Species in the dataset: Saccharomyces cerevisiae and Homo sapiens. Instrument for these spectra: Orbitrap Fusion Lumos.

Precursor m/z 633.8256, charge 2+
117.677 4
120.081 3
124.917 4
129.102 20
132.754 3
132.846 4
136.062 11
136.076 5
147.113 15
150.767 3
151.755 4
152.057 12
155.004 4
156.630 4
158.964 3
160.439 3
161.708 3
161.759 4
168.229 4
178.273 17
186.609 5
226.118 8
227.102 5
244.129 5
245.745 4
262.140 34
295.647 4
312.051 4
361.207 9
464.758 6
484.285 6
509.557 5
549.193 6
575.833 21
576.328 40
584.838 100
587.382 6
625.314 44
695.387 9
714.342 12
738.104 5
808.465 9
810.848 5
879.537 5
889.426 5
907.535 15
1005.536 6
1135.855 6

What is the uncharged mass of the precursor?
The neutral mass is 1265.637 Da, from (m/z − 1.00728) × 2.

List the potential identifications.
1) QERVS(ph)LLVDK - confident

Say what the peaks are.
y1 147.113
y2 262.140
y3 361.207
y5 587.382
y1-H2O 129.102
y2-H2O 244.129
b6-H3PO4 695.387
b7-H3PO4 808.465
b7-NH3 889.426
b8-H3PO4 907.535
precursor-H3PO4++ 584.838
precursor-NH3++ 625.314

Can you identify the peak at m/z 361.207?
The ion y3 gives the peak at m/z 361.207; it corresponds to the last 3 residues (VDK), charge 1+.

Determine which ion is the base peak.
Identity of m/z 584.838: precursor-H3PO4++ - the whole peptide after loss of phosphoric acid.